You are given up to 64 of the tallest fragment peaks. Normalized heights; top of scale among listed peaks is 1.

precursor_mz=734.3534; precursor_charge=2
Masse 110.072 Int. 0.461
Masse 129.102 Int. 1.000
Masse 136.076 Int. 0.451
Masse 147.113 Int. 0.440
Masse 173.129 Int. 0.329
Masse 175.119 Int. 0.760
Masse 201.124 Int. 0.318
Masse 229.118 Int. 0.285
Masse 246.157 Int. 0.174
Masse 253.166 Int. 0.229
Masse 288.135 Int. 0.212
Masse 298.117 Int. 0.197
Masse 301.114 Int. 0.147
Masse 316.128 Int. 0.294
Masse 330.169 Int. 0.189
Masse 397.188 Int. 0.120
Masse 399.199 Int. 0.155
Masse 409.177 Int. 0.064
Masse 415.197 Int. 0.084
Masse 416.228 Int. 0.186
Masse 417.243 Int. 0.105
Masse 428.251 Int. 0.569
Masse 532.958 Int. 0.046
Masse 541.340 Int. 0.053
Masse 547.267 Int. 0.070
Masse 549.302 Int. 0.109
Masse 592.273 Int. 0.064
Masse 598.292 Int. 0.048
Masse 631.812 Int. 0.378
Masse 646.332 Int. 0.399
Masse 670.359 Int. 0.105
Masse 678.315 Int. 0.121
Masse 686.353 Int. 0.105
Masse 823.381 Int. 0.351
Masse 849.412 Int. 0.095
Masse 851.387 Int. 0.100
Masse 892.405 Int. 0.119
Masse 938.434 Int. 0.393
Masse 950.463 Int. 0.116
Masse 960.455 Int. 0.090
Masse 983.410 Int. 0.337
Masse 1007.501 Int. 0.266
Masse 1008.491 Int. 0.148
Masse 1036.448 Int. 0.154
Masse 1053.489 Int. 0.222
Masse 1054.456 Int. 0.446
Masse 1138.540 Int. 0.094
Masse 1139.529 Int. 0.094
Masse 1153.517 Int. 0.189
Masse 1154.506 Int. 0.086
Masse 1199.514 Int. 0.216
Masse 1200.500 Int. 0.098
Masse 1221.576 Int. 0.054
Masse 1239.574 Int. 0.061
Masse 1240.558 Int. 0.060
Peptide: IDTMGTYHGMTLK
Confidence: 0.99
Molecular formula: C63H102N16O20S2
Calculated monoisotopic mass: 1466.6898 Da
Explained intensity: 34%
Bonds covered: 8 of 12
From protein: Parafibromin (Cdc73, Q8JZM7)
Position in protein: 309-321
Organism: Mus musculus
Precursor neutral mass: 1466.692 Da
Residues whose order the peaks leave open: I1-D2, G9-L12
Annotation: 147.113 is y1+; 549.302 is y5+; 686.353 is y6+; 849.412 is y7+; 950.463 is y8+; 1007.501 is y9+; 1138.540 is y10+; 1239.574 is y11+; 229.118 is b2+; 330.169 is b3+; 129.102 is y1-H2O+; 1221.576 is y11-H2O+; 201.124 is a2+; 110.072 is Imm-H; 136.076 is Imm-Y

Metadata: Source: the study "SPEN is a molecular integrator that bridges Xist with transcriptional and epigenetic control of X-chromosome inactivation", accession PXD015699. Species of origin: Mus musculus. Digestion was done with trypsin. Spectra were acquired by HCD fragmentation; the instrument was Q Exactive HF-X.